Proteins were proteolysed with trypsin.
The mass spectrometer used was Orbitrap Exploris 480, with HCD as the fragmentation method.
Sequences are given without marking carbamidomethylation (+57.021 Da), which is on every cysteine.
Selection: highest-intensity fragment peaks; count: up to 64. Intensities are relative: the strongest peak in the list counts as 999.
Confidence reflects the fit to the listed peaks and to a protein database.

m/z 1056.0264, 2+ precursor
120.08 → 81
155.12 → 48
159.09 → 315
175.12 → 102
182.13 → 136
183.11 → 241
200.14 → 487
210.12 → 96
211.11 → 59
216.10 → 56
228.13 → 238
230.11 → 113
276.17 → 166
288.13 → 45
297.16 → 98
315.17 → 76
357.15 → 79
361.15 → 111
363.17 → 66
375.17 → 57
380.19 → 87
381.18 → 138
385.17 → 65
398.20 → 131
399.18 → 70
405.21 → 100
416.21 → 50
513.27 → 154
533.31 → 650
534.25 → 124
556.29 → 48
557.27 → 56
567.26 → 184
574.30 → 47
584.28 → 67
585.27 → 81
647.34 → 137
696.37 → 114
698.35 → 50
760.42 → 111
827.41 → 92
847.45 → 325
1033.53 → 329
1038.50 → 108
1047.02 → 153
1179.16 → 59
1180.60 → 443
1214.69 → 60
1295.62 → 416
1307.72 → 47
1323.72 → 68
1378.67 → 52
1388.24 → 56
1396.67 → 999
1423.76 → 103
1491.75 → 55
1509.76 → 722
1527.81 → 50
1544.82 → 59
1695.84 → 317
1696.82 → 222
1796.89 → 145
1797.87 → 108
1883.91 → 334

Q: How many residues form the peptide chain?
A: 17 residues in total.

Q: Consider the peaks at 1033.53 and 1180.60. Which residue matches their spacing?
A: That is a gap of 147.07, so it matches phenylalanine (F) (residue mass 147.07).

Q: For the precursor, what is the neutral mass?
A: 2110.038 Da, i.e. (m/z − 1.00728) × 2.

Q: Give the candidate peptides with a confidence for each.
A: QVSTWLTDFWSLLEETR, 99%

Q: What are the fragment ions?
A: y(1) 175.12, y(2) 276.17, y(3) 405.21, y(4) 534.25, y(5) 647.34, y(6) 760.42, y(7) 847.45, y(8) 1033.53, y(9) 1180.60, y(10) 1295.62, y(11) 1396.67, y(12) 1509.76, y(13) 1695.84, y(14) 1796.89, y(15) 1883.91, b(2) 228.13, b(4) 416.21, y(11)-H2O 1378.67, y(12)-H2O 1491.75, b(2)-H2O 210.12, b(2)-NH3 211.11, b(3)-H2O 297.16, b(4)-H2O 398.20, b(4)-NH3 399.18, b(5)-H2O 584.28, b(5)-NH3 585.27, b(6)-NH3 698.35, a(2) 200.14, p-H2O²⁺ 1047.02, internal-TW 288.13, internal-STW-H2O 357.15, internal-STW 375.17, Imm-F 120.08, Imm-W 159.09

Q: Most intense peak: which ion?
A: That's y(11) at m/z 1396.67, in other words the last 11 residues (TDFWSLLEETR), charge 1+.

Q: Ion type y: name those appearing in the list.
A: y1, y2, y3, y4, y5, y6, y7, y8, y9, y10, y11, y12, y13, y14 and y15.

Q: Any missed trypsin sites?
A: Count: 0.